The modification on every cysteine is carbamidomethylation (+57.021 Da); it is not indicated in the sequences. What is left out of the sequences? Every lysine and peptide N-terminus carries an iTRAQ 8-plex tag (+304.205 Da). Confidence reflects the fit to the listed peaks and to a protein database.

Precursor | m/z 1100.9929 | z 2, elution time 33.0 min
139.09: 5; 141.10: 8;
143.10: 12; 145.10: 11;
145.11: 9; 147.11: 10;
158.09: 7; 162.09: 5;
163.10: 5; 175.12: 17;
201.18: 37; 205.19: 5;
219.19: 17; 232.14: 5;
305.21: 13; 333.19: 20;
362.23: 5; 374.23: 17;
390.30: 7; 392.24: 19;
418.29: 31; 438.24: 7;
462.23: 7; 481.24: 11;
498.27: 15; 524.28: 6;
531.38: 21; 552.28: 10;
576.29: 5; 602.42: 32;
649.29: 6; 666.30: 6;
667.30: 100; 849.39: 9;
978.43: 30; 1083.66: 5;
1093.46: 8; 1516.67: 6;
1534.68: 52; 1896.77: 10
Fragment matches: y1-NH3 (158.09), y1 (175.12), y2 (232.14), tag ion (305.21), y3 (333.19), b1 (392.24), y4 (462.23), a2 (524.28), b2 (552.28), b3-H2O (649.29), b3 (667.30), y7 (849.39), y8 (978.43), y9 (1093.46), y14-H2O (1516.67), y14 (1534.68)
Matches: {"SCDPSGSIDECNIETGR": "99%"}
Modifications: only the fixed ones
Error: +1.5 ppm
Share of listed intensity explained: 51%
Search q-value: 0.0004
Protein match: Laminin subunit gamma-1 (LAMC1, P11047)
Position in protein: 446-462
Order not fixed by the main ion series: P4-I8, C11-I13

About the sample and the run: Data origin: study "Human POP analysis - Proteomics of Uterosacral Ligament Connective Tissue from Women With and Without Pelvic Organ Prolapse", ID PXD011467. Organism: Homo sapiens. Experimental condition: material: uterosacral ligament connective tissue. The proteins underwent trypsin digestion. Mass spectrometer: Q Exactive.